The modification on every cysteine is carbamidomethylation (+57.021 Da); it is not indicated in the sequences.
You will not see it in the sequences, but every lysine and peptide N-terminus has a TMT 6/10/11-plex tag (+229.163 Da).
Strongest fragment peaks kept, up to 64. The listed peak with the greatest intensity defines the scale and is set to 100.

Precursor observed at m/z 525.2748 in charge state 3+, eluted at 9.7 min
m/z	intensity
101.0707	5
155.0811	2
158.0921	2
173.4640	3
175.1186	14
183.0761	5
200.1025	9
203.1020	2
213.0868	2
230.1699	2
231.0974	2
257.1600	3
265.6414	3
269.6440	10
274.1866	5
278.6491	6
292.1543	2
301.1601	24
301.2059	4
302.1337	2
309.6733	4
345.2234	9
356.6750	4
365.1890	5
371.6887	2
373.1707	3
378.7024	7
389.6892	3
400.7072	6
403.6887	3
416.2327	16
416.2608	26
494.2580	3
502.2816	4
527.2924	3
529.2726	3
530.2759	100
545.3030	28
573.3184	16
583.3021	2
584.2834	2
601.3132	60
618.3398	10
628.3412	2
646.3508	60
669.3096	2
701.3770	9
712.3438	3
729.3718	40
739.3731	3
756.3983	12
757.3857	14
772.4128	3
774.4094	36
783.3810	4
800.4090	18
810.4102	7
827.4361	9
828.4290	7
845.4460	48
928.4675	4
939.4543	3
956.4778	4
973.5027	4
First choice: ADNAQAQTEAAVR (confident)
Modifications: only the fixed ones
Molecular formula: C61[13C]4H109N20[15N]O24
Calculated monoisotopic mass: 1572.8059 Da
Precursor mass error: -2.1 ppm
Explained intensity: 83%
Bond coverage: 12 of 12
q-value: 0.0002
Protein match: cysteine desulfurase (CTHT_0051230, G0SDB9)
Position in protein: 66-78
Organism: Chaetomium thermophilum
Order not shown by the fragments: none
Explained peaks: y1 175.1186; y2 274.1866; y3 345.2234; y4 416.2608; y5 545.3030; y6 646.3508; y7 774.4094; y8 845.4460; y9 973.5027; b1 301.2059; b2 416.2327; b3 530.2759; b4 601.3132; b5 729.3718; b6 800.4090; b7 928.4675; y1-NH3 158.0921; y2-NH3 257.1600; y5-H2O 527.2924; y6-H2O 628.3412; y7-H2O 756.3983; y7-NH3 757.3857; y7-H2O(2+) 378.7024; y8-H2O 827.4361; y9-NH3 956.4778; b4-H2O 583.3021; b4-NH3 584.2834; b5-NH3 712.3438; b6-NH3 783.3810; a3 502.2816; a4 573.3184; a5 701.3770; a6 772.4128; int(AQ) 200.1025; int(TE-CO) 203.1020; int(TE-H2O) 213.0868; int(TE) 231.0974; int(TEA) 302.1337; int(TEAA) 373.1707; immonium Q 101.0707; cleaved tag 230.1699

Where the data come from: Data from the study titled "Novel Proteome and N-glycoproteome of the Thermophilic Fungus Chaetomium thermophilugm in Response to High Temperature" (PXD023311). Organism(s): Thermochaetoides thermophila. Sample details: strain: CGMCC 3.17990; material: mycelium; medium: CCM medium; time: 3 days growth; temperature: 30, 50 and 55 °C mixed in one TMT set; fraction: 3. Digestion was done with trypsin. MS instrument: Q Exactive Plus | fragmentation: HCD.